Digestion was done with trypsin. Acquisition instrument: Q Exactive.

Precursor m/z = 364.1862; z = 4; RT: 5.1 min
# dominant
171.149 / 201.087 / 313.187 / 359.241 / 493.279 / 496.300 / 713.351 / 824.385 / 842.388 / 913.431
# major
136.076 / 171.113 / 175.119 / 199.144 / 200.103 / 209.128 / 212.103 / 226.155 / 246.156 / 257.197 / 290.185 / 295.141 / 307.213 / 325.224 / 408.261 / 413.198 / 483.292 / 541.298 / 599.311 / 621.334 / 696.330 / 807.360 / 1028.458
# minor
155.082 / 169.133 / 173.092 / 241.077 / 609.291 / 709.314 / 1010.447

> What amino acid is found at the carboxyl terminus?
That is arginine (R).

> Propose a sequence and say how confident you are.
KPVTDAENCHLAR
ID confidence: firm

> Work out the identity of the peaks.
y1 175.119 | y2 246.156 | y3 359.241 | y4 496.300 | y5 599.311 | y6 713.351 | y7 842.388 | y8 913.431 | y9 1028.458 | b2 226.155 | b3 325.224 | b5 541.298 | y6-NH3 696.330 | y7-H2O 824.385 | y9-H2O 1010.447 | b2-NH3 209.128 | b3-H2O 307.213 | b4-H2O 408.261 | int AE-CO 173.092 | int AE 201.087 | int CH 241.077